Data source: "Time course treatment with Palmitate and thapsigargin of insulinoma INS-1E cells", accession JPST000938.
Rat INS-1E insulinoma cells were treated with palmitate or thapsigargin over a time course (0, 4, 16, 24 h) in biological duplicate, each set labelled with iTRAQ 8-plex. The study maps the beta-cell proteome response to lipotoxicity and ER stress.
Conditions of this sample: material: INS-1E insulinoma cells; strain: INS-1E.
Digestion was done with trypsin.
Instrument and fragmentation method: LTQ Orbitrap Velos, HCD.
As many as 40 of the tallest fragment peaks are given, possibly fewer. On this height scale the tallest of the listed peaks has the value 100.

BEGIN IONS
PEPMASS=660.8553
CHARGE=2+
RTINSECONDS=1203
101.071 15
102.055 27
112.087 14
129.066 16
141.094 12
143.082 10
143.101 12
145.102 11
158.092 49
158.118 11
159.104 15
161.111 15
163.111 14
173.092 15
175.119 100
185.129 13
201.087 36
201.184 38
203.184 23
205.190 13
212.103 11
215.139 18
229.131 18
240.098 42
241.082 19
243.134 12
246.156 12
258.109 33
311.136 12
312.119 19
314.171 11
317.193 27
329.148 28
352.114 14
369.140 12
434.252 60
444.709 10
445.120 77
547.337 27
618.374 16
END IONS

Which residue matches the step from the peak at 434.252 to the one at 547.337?
The difference is 113.085, which corresponds to leucine or isoleucine (L/I), residue mass 113.084.

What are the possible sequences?
(itraq8)-ELAEQEAAR - very high, 99%

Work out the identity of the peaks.
175.119 (y1), 434.252 (b1), 158.092 (y1-NH3), 329.148 (internal AEQ), 102.055 (immonium E), 547.337 (b2), 317.193 (y3), 229.131 (y2-NH3), 618.374 (b3), 101.071 (immonium Q), 112.087 (immonium R-NH3), 246.156 (y2), 311.136 (internal AEQ-H2O), 314.171 (internal LAE)

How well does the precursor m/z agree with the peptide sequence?
The error is -2.1 ppm, given a calculated m/z of 660.8567.

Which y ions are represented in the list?
y1, y2 and y3.

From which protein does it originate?
Plectin (Plec, P30427, Rattus norvegicus), residues 2103 to 2111.